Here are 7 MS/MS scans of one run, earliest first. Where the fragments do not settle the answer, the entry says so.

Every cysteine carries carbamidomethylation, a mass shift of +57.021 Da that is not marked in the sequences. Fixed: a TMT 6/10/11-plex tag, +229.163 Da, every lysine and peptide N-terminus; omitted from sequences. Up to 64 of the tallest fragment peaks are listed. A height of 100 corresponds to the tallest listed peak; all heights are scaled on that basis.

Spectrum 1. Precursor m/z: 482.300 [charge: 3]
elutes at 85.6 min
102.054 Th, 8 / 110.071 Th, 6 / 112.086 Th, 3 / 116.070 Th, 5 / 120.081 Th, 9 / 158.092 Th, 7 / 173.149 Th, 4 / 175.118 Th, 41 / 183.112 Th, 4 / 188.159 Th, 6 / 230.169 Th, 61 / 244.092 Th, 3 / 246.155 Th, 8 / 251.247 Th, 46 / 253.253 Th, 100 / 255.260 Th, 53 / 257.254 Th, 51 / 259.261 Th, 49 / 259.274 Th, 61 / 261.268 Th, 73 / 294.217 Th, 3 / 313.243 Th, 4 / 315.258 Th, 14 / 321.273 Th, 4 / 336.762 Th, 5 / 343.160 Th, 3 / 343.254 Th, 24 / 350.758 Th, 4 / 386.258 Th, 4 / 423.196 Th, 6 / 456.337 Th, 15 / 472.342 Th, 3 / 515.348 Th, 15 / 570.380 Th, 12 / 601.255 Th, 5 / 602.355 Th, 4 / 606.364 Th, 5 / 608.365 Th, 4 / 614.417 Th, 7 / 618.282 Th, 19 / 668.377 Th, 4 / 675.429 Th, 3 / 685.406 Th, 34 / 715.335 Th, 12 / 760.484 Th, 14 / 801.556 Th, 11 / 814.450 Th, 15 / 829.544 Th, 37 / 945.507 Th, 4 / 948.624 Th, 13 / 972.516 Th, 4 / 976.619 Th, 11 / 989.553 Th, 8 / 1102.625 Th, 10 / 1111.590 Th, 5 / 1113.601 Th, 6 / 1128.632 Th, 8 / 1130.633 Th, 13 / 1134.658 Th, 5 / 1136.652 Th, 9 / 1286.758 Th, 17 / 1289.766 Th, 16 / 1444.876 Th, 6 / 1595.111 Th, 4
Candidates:
#1 LLNDEVKR - 90%
Fragment ions: {"102.05": "imm. E", "112.09": "imm. R-NH3", "158.09": "y1-NH3", "175.12": "y1", "230.17": "tag ion", "315.26": "a1", "343.16": "internal LND", "343.25": "b1", "456.34": "b2", "515.35": "y2-NH3", "570.38": "b3", "614.42": "y3-NH3", "668.38": "b4-NH3", "685.41": "b4", "760.48": "y4", "814.45": "b5", "989.55": "y6", "1444.88": "prec"}

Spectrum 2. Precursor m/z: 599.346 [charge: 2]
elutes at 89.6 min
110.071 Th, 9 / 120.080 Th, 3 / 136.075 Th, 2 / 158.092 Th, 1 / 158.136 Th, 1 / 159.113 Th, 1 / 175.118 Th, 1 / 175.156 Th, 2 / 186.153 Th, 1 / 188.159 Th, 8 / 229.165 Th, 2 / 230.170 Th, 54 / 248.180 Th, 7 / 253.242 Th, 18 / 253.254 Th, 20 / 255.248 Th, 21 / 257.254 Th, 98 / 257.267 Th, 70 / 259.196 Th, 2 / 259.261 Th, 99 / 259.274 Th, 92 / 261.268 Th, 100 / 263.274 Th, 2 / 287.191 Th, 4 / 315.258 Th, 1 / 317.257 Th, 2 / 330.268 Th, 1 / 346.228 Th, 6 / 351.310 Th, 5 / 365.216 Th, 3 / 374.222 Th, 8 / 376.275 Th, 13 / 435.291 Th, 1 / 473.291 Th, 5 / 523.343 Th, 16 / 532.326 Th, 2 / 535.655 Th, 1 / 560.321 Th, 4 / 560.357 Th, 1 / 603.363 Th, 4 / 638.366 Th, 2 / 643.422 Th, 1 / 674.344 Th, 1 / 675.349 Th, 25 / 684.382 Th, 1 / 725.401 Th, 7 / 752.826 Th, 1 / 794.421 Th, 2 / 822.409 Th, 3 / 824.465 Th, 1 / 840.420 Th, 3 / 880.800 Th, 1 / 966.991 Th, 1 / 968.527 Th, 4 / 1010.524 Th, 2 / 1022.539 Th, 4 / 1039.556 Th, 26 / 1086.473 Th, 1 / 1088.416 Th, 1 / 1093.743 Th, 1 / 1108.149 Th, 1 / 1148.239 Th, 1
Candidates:
#1 SVGSDFK - 40%
#2 SGVSDFK - 10%
The order of two neighbouring residues is in doubt.
Fragment ions, assuming the first: {"120.08": "imm. F", "230.17": "tag ion", "376.28": "y1", "473.29": "b3", "523.34": "y2", "532.33": "a4", "560.32": "b4", "638.37": "y3", "675.35": "b5", "725.40": "y4", "794.42": "a6", "822.41": "b6"}

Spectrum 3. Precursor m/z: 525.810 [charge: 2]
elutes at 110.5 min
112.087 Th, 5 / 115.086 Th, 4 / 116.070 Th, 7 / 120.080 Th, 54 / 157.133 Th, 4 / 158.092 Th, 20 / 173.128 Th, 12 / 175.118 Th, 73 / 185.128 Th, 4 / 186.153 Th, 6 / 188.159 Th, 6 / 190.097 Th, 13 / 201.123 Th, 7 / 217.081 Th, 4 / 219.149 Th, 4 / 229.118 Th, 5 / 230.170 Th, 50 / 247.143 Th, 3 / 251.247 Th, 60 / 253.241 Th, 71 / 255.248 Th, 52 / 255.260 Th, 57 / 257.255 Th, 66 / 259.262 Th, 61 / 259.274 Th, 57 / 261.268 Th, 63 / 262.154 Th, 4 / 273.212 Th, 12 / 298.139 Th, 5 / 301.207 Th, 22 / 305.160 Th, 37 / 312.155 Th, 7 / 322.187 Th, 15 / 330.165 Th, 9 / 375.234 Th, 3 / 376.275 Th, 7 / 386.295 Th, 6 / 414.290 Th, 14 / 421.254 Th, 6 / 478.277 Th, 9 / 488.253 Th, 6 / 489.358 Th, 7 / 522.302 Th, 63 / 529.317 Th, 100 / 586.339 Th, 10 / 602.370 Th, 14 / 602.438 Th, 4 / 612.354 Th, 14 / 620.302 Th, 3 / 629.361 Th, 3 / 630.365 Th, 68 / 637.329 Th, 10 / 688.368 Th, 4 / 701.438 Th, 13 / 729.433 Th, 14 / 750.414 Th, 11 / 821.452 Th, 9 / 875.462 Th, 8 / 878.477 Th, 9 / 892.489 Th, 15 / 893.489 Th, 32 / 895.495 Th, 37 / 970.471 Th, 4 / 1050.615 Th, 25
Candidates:
#1 ALDTVFR - 90%
Fragment ions: {"112.09": "imm. R-NH3", "120.08": "imm. F", "158.09": "y1-NH3", "175.12": "y1", "230.17": "tag ion", "273.21": "a1", "301.21": "b1", "305.16": "y2-NH3", "312.16": "internal LDT-H2O", "322.19": "y2", "330.17": "internal LDT", "386.30": "a2", "414.29": "b2", "421.25": "y3", "522.30": "y4", "529.32": "b3", "602.37": "a4", "612.35": "b4-H2O", "620.30": "y5-NH3", "630.37": "b4", "637.33": "y5", "701.44": "a5", "729.43": "b5", "750.41": "y6", "1050.62": "prec"}

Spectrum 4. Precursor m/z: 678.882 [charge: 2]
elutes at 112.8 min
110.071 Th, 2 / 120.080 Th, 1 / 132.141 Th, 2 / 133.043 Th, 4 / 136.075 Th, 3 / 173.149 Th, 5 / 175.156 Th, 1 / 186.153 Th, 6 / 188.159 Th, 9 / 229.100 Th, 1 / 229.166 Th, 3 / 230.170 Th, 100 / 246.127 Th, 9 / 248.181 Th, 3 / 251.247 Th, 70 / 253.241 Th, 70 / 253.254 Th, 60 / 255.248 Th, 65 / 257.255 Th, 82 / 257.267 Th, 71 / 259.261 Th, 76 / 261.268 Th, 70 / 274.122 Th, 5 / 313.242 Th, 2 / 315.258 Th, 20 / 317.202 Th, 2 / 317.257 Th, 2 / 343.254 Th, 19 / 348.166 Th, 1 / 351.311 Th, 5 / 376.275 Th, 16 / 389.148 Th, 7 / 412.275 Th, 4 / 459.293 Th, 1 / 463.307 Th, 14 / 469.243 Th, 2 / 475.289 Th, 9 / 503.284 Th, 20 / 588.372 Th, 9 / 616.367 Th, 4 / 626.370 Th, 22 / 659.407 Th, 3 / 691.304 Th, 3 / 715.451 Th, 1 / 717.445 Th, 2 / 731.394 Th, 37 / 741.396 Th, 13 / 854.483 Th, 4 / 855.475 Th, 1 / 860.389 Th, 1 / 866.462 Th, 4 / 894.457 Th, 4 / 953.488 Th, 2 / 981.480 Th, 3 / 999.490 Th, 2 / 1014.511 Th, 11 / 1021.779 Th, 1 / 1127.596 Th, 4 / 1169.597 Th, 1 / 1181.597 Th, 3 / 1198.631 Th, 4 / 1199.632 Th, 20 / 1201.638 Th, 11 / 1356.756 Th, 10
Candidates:
#1 LCIDYSK - 95%
Fragment ions: {"133.04": "imm. C(cam)", "136.08": "imm. Y", "230.17": "tag ion", "315.26": "a1", "343.25": "b1", "376.28": "y1", "389.15": "internal CID", "463.31": "y2", "475.29": "a2", "503.28": "b2", "588.37": "a3", "616.37": "b3", "626.37": "y3", "731.39": "b4", "741.40": "y4", "854.48": "y5", "866.46": "a5", "894.46": "b5", "1014.51": "y6", "1356.76": "prec"}

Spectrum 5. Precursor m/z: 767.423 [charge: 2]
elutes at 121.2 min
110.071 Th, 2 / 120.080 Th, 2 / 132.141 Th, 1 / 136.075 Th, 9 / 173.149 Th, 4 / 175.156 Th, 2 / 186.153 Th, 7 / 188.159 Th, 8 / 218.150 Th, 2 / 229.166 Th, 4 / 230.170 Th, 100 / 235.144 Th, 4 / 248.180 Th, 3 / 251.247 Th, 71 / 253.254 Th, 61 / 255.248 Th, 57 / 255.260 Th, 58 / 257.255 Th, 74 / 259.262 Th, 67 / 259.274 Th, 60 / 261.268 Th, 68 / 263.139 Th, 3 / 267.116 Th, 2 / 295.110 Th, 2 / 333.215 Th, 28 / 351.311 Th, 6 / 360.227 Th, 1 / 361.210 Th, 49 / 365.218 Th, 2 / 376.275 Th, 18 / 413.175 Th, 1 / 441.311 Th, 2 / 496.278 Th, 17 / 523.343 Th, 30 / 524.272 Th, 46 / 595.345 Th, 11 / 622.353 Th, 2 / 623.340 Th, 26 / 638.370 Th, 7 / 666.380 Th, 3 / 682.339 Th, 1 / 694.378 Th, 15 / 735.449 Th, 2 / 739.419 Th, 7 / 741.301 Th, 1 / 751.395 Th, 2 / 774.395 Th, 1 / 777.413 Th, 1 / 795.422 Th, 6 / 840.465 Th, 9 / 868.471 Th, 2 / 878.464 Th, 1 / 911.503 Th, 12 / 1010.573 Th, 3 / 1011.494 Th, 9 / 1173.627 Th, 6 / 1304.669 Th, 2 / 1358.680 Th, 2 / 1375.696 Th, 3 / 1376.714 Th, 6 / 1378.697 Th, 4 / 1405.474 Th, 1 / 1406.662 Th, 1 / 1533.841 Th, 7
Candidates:
#1 M[+15.9949]FATVTDFK - 20%
#2 M[+15.9949]FATTVDFK - 10%
The order of two neighbouring residues is in doubt.
Fragment ions, assuming the first: {"120.08": "imm. F", "230.17": "tag ion", "361.21": "y4-H2O++", "376.28": "y1", "496.28": "a2", "523.34": "y2", "524.27": "b2", "638.37": "y3", "739.42": "y4", "777.41": "b5-H2O", "795.42": "b5", "878.46": "b6-H2O", "1010.57": "y7", "1011.49": "b7", "1533.84": "prec"}

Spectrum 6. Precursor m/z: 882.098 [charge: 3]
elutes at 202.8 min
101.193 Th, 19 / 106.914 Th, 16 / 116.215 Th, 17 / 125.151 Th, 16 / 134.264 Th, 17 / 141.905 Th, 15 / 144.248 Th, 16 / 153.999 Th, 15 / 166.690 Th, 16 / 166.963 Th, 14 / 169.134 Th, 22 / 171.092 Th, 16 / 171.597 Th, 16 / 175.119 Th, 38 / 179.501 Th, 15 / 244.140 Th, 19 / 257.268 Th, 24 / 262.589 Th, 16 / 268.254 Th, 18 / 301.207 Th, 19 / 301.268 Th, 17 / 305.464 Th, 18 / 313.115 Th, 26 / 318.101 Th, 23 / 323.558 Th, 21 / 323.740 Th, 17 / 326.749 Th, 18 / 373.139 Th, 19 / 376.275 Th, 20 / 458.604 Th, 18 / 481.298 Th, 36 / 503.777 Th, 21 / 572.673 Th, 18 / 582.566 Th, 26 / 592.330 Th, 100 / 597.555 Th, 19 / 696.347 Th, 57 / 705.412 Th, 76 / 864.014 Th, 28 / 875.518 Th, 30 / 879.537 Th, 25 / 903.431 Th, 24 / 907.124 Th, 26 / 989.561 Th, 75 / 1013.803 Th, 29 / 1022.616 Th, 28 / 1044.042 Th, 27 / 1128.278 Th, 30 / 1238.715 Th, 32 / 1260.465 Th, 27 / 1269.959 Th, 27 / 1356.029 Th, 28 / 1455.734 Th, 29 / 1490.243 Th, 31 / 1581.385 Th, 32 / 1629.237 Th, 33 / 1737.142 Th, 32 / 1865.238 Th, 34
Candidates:
#1 AYQLLGNPVMECLDDFTWSR - 90%
Fragment ions: {"175.12": "y1", "244.14": "y2-H2O", "301.21": "b1", "592.33": "b3", "696.35": "y5", "705.41": "b4", "875.52": "b6", "989.56": "b7"}

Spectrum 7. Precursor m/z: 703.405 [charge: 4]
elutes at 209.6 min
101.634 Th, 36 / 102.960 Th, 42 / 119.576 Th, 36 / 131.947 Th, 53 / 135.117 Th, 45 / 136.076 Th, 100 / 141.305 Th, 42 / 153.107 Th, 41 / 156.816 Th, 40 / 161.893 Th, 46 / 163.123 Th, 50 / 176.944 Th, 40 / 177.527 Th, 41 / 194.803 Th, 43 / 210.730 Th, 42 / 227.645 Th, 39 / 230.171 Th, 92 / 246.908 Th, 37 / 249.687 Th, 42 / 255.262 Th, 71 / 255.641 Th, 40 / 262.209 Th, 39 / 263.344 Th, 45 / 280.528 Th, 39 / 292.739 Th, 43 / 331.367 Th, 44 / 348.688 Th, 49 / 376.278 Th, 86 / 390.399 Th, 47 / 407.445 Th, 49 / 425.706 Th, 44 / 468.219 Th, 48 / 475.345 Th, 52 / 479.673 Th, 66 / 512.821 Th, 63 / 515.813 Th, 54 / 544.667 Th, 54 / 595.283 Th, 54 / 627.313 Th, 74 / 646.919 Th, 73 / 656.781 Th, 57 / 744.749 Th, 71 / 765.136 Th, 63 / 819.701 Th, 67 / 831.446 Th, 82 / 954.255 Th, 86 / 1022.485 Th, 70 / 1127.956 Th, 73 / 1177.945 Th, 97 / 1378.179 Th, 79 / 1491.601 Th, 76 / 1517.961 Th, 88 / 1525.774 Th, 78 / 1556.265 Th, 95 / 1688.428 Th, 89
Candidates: unassigned

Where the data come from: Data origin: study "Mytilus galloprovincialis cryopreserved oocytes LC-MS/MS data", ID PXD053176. Material from Mytilus galloprovincialis was analysed. Conditions of this sample: material: oocytes; multiplexed conditions: seawater control, DMSO 1.5 M, ethylene glycol 1.5 M, each cryoprotectant with flash freezing or monitored slow freezing; fraction: 5. The digest was prepared with trypsin. Acquisition was done on LTQ Orbitrap Elite.